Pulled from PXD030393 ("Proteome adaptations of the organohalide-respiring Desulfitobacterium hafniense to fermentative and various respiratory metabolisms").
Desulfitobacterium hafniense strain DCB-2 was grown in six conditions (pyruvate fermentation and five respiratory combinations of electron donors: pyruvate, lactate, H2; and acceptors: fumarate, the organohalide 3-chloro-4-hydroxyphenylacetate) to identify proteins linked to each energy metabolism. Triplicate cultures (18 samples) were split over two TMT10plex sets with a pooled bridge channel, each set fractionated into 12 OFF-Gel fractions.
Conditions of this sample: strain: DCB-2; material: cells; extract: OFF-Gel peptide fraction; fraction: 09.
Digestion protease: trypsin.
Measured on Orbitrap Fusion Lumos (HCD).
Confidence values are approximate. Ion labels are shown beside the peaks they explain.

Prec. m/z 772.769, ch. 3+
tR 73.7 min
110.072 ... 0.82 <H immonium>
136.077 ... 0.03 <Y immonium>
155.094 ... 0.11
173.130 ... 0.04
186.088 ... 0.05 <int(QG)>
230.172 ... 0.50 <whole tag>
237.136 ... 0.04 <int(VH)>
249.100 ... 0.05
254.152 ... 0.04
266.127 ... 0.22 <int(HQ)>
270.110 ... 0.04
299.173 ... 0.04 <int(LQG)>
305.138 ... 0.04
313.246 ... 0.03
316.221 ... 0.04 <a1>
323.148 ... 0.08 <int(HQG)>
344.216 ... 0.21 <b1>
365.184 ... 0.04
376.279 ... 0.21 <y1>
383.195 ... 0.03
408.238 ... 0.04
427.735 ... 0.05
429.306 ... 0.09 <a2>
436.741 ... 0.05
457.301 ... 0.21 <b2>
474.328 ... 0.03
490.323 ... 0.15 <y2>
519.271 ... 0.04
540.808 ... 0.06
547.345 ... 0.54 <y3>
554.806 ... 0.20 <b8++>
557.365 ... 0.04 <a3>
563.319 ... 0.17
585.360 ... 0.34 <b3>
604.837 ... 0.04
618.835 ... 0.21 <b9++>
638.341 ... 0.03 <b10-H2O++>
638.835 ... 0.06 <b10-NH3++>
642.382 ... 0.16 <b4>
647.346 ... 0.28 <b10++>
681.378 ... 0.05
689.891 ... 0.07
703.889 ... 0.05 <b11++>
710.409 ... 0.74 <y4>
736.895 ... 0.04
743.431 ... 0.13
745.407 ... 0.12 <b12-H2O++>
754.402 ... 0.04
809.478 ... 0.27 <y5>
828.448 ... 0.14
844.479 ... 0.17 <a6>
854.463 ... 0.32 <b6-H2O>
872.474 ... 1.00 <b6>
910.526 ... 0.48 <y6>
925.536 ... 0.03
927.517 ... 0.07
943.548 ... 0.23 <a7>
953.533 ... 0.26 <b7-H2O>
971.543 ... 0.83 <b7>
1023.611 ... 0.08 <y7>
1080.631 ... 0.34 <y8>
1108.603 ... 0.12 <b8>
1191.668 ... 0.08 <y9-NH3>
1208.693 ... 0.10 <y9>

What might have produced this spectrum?
[+229.1629]-NLQGETVHQGITVYGNK[+229.1629]
Est. probability: 0.99

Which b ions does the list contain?
b1, b2, b3, b4, b6, b7, b8, b9, b10 and b11.